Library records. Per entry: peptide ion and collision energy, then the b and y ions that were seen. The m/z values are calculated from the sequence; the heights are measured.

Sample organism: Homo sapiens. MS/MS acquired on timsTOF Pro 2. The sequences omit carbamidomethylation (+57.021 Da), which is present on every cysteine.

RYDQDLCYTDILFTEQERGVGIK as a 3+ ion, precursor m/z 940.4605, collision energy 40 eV
320.172	842	b2+
416.287	578	y4+
435.199	400	b3+
443.759	285	y8++
473.308	485	y5+
557.735	778	b8++
563.257	171	b4+
608.259	599	b9++
629.409	521	y6+
632.338	942	y11++
665.772	735	b10++
678.284	392	b5+
688.880	799	y12++
745.422	835	y13++
778.856	549	b12++
791.368	371	b6+
852.390	378	b13++
951.399	307	b7+
1015.553	371	y9+
1071.549	492	y18++
1116.601	164	y10+
1129.062	885	y19++
1174.037	535	b18++
1215.510	200	b9+
1252.082	999	b20++
1263.669	307	y11+
1280.592	614	b21++
1330.537	271	b10+
1337.134	421	b22++
1376.753	385	y12+
1443.621	243	b11+

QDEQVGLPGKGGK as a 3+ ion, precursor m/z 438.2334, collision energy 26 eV
261.156	618	y3+
272.166	390	y6++
373.135	336	b3+
446.272	385	y5+
501.194	999	b4+
543.325	963	y6+
600.262	197	b5+
657.284	345	b6+
713.430	260	y8+
770.368	296	b7+

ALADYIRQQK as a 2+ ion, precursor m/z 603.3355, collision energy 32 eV
256.166	486	b3+
371.193	605	b4+
403.230	393	y3+
534.256	389	b5+
559.331	447	y4+
672.415	588	y5+
803.441	155	b7+
835.478	999	y6+
931.500	296	b8+
950.505	570	y7+
1021.543	760	y8+
1059.558	579	b9+
1134.627	62	y9+

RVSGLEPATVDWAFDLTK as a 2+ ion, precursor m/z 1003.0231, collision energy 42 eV
361.245	725	y3+
476.271	999	y4+
642.357	790	b6+
810.447	548	b8+
1125.590	443	b11+
1363.689	749	y12+

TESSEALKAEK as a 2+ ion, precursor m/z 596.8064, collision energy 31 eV
347.193	999	y3+
475.287	586	y4+
605.241	702	b6+
659.409	545	y6+
718.325	694	b7+
875.483	363	y8+
962.515	396	y9+
1046.500	487	b10+
1091.558	330	y10+

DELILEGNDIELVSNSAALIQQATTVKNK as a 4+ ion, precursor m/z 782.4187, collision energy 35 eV
245.077	429	b2+
358.161	999	b3+
389.251	444	y3+
471.245	621	b4+
584.329	275	b5+
589.367	260	y5+
622.372	464	y11++
657.891	484	y12++
690.414	35	y6+
693.409	547	y13++
713.372	138	b6+
761.452	322	y7+
793.947	610	y15++
837.463	889	y16++
884.436	263	b8+
886.997	429	y17++
889.510	236	y8+
943.539	917	y18++
999.463	279	b9+
1008.060	417	y19++
1017.569	189	y9+
1064.602	381	y20++
1122.116	87	y21++
1130.653	244	y10+
1179.137	472	y22++
1241.590	268	b11+
1243.737	283	y11+
1328.711	185	y25++
1453.742	322	b13+

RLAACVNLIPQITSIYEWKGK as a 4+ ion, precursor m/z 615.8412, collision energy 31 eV
336.187	322	b6++
341.230	304	b3+
393.208	223	b7++
405.711	271	y6++
412.267	223	b4+
449.750	352	b8++
518.309	246	y4+
554.818	251	b10++
572.297	467	b5+
612.835	183	y10++
647.351	335	y5+
671.366	124	b6+
676.864	195	y11++
725.390	999	y12++
725.914	251	b13++
781.932	236	y13++
785.409	320	b7+
810.414	112	y6+
898.493	188	b8+
923.499	152	y7+
1010.531	259	y8+
1011.577	284	b9+
1111.578	215	y9+
1224.662	114	y10+
1352.721	195	y11+
1449.774	86	y12+

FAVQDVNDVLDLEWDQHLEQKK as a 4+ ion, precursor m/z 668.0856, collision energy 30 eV
318.181	280	b3+
403.266	225	y3+
446.240	314	b4+
455.759	361	y7++
513.272	136	y8++
532.309	216	y4+
561.267	638	b5+
606.312	391	y9++
645.393	328	y5+
660.335	308	b6+
670.833	328	y10++
727.375	616	y11++
774.378	178	b7+
784.889	879	y12++
841.431	999	y13++
889.405	475	b8+
890.965	250	y14++
910.510	336	y7+
948.479	147	y15++
988.473	186	b9+
1005.500	172	y16++
1025.537	228	y8+
1101.557	244	b10+
1176.577	283	y19++
1211.617	122	y9+
1216.584	183	b11+

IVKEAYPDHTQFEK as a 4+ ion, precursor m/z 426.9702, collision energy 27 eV
423.224	672	y3+
452.712	84	y7++
470.297	999	b4+
501.238	554	y8++
541.334	604	b5+
551.282	327	y4+
582.770	705	y9++
652.330	604	y5+
682.810	907	y11++
746.857	814	y12++
789.389	210	y6+
904.416	546	y7+
916.477	386	b8+
1001.469	688	y8+
1164.532	319	y9+